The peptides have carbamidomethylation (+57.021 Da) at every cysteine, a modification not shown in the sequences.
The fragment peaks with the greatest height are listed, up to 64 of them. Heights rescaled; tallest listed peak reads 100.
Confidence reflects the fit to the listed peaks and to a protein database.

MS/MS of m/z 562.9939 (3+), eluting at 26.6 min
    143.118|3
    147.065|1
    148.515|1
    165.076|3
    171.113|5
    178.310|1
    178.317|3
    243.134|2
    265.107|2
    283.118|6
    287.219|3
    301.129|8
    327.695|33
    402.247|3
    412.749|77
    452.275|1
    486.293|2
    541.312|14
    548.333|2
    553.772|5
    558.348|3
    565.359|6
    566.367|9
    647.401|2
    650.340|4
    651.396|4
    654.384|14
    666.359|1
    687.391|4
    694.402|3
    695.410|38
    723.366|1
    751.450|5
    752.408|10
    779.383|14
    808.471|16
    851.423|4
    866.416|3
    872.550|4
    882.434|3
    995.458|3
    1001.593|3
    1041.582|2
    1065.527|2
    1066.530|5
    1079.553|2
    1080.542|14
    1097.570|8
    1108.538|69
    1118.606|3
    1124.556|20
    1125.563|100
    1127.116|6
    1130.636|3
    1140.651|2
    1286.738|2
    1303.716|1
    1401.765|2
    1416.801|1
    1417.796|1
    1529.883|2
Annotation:
548.333 z4
647.401 z5
872.550 z7
1001.593 z8
1130.636 z9
1286.738 z10
1401.765 z11
287.219 c2
402.247 c3
558.348 c4
687.391 c5
1041.582 c8
1140.651 c9
1303.716 c10
1416.801 c11
1529.883 c12
1417.796 c11 13C
Possible peptides:
#1 RLDREEKPVYILR - probable
Modified residues: none
Elemental formula: C75H127N23O21
Calculated mass: 1685.9577 Da
Matched intensity: 7%
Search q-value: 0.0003
Source protein: Cadherin-6 (CDH6, P55285)
Protein's organism: Homo sapiens
Observed mass: 1685.960 Da
Stretches of unproven order: R1-L2, K7-P8

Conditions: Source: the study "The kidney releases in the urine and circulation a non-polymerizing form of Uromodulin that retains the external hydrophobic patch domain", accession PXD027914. Source species: Homo sapiens. Sample details: method: Orbitrap Fusion Lumos, trypsin digest, EThcD. Digestion was done with trypsin. Peptides were fragmented with EThcD.